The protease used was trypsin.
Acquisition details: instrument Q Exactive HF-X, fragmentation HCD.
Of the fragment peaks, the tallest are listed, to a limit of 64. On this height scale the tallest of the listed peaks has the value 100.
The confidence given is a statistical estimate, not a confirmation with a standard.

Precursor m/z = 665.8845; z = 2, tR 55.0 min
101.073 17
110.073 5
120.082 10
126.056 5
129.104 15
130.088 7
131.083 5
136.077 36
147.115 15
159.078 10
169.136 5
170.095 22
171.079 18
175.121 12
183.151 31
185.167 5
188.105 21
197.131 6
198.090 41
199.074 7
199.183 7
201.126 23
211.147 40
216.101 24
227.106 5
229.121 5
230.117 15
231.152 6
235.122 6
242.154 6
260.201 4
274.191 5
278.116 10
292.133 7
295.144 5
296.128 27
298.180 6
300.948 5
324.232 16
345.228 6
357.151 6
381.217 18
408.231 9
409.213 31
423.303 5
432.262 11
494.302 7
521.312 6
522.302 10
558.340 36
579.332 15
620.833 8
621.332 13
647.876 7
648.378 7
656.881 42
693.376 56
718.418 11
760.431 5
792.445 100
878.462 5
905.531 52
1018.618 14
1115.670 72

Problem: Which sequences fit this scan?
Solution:
1) QSPLIVNFSGIR: 0.99

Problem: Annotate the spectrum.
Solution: a1 = 101.073, immonium F = 120.082, y1 = 175.121, int. PL-CO = 183.151, a2 = 188.105, b2-H2O = 198.090, b2-NH3 = 199.074, int. PL = 211.147, b2 = 216.101, int. FSG = 292.133, b3-H2O = 295.144, b3-NH3 = 296.128, int. SPL = 298.180, int. PLI = 324.232, y3 = 345.228, b4-H2O = 408.231, b4-NH3 = 409.213, int. PLIV = 423.303, y4 = 432.262, b5-H2O = 521.312, b5-NH3 = 522.302, y10++ = 558.340, y5 = 579.332, p-H2O++ = 656.881, y6 = 693.376, y7 = 792.445, y8 = 905.531, y9 = 1018.618, y10 = 1115.670